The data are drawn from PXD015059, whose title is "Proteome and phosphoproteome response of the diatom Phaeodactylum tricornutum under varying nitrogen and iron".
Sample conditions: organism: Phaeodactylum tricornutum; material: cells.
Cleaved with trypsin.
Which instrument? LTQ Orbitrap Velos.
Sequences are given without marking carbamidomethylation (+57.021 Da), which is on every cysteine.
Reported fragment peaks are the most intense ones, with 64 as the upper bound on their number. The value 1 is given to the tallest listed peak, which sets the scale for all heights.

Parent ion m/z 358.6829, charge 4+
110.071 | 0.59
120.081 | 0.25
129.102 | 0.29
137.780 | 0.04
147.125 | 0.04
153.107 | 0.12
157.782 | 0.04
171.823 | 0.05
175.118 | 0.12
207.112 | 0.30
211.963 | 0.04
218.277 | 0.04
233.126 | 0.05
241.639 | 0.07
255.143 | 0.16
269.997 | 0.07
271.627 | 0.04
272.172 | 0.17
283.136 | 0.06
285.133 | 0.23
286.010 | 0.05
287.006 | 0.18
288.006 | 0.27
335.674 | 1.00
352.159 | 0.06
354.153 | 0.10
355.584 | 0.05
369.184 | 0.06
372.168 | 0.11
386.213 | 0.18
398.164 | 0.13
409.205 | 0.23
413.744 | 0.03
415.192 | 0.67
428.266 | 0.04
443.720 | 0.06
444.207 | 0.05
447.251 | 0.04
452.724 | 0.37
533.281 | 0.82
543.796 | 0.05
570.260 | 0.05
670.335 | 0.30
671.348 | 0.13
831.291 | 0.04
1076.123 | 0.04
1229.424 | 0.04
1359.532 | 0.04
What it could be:
1. KNGDISFHFNPR	0.99
Modified residues: none
Chemical formula: C64H94N20O18
Calculated mass: 1430.7055 Da
Mass error: -2.1 ppm
Intensity explained: 71%
Cleavages seen: 8 of 11
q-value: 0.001
Order not shown by the fragments: K1-D4
Fragment matches: 335.674: y5^2+, 533.281: y4, 415.192: b4, 110.071: imm(H), 452.724: y7^2+, 670.335: y5, 120.081: imm(F), 409.205: y6^2+, 285.133: int(FH), 386.213: y3, 272.172: y2, 255.143: y2-17, 398.164: b4-17, 175.118: y1, 372.168: int(SFH), 354.153: int(SFH-18), 369.184: y3-17, 443.720: y7-18^2+, 283.136: b3-17, 444.207: y7-17^2+